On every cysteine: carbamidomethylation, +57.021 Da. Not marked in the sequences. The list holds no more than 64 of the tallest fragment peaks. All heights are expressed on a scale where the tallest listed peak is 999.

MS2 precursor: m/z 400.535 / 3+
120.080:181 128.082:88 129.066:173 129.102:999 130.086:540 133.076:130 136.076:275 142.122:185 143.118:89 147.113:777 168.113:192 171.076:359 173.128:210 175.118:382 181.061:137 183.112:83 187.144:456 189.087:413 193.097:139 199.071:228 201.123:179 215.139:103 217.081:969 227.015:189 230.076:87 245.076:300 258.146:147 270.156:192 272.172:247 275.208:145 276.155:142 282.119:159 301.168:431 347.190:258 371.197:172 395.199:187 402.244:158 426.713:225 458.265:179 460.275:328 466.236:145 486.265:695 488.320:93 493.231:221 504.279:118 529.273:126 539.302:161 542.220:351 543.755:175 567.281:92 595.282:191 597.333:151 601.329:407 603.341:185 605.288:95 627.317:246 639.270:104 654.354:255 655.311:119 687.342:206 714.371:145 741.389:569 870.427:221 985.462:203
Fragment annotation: 147.113 = y1; 276.155 = y2; 347.190 = y3; 460.275 = y4; 597.333 = y5; 654.354 = y6; 741.389 = y7; 371.197 = y7^2+; 870.427 = y8; 985.462 = y9; 493.231 = y9^2+; 543.755 = y10^2+; 215.139 = b2; 129.102 = y1-H2O; 130.086 = y1-NH3; 258.146 = y2-H2O; 426.713 = y8-H2O^2+; 187.144 = a2; 282.119 = internal-SGH; 395.199 = internal-SGHL
Candidate peptides:
1. ITDESGHLAEK, probability 99%
Mods: none; Calculated monoisotopic mass: 1198.5830 Da; Explained intensity: 39%; Bonds covered: 10 of 10; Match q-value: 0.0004; Organism: Homo sapiens; Observed mass: 1198.583 Da; Stretches of unproven order: none

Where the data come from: Derived from Homo sapiens. The protease used was trypsin. Run on Orbitrap Exploris 480, fragmented with HCD.